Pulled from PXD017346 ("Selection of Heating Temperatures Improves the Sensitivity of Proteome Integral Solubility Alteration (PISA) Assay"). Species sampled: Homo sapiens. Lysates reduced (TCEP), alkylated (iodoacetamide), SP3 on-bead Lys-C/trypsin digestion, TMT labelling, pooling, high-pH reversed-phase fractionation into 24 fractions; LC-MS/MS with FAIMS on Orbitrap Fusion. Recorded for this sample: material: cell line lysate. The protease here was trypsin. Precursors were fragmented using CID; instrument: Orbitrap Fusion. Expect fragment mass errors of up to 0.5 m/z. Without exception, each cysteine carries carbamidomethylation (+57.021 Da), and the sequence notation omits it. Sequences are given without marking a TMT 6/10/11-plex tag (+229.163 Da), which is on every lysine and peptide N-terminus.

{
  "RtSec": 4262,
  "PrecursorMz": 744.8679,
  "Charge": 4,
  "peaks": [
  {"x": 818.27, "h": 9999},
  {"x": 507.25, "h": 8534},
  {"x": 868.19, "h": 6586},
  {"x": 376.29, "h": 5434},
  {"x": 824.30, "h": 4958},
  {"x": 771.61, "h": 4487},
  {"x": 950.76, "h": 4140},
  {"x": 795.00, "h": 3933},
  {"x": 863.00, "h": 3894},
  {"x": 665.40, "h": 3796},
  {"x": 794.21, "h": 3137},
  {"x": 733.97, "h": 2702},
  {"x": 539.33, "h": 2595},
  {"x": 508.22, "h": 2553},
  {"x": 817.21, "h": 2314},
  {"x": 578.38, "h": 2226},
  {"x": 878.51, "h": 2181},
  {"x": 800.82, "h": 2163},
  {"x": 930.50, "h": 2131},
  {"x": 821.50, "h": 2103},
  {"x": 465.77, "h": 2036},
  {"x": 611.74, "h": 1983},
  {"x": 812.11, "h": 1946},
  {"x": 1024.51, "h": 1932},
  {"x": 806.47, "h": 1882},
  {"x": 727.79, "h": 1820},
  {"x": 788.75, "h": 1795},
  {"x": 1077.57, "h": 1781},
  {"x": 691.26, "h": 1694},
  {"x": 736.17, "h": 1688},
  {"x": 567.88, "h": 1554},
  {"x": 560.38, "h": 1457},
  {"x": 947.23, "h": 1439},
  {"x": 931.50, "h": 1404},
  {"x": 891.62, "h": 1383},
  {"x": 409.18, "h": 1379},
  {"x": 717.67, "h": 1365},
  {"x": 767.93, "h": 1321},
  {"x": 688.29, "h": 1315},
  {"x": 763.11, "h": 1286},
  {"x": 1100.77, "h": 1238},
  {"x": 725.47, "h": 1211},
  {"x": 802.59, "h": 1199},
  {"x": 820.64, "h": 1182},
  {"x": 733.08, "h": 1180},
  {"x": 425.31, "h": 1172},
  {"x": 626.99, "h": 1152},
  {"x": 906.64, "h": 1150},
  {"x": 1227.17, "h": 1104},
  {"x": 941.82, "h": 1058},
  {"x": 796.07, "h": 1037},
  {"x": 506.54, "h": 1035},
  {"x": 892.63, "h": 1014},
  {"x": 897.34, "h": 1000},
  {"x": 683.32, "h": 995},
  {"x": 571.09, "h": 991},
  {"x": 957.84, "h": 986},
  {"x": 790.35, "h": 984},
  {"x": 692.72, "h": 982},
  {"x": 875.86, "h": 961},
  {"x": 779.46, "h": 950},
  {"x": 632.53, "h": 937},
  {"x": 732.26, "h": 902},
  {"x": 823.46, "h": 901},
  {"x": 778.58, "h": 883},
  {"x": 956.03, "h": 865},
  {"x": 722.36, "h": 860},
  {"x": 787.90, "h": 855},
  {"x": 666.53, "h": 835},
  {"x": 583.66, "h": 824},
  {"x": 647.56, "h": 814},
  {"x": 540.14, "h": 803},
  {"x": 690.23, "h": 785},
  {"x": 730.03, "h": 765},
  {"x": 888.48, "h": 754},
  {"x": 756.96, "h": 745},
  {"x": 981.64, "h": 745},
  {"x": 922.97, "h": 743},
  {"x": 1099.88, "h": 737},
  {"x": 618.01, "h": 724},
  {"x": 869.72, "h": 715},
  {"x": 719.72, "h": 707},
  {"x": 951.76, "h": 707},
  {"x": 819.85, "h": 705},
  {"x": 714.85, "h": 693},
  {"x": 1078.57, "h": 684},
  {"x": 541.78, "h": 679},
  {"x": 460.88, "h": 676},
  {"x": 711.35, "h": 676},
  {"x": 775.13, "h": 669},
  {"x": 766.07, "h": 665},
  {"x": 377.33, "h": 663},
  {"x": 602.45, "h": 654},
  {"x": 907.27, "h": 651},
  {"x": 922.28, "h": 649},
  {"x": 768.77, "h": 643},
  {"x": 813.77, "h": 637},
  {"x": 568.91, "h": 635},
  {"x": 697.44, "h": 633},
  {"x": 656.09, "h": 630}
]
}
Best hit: CGIWALFGSDDCLSVQCLSAMK (prob. 99%)
Chemical formula: C123[13C]8H208N30[15N]2O38S4
Error: +0.2 ppm
Explained intensity: 29%
From protein: Asparagine synthetase [glutamine-hydrolyzing] (ASNS, P08243)
Position in protein: 2-23
Residues whose order the peaks leave open: C1-L6, G8-S9, D10-C12, Q16-C17
Labelled peaks: 376.29 is y1 | 377.33 is y1 isotope | 507.25 is y2 | 508.22 is y2 isotope | 560.38 is b3 or y3-18 | 578.38 is y3 | 626.99 is y9^2+ | 665.40 is y4 | 666.53 is y4 isotope | 778.58 is y5 | 806.47 is b12^2+ | 863.00 is b13^2+ | 878.51 is y13^2+ | 906.64 is b14^2+ | 930.50 is b6 | 931.50 is b6 isotope | 950.76 is y15^2+ | 956.03 is b15^2+ | 1077.57 is b7 | 1078.57 is b7 isotope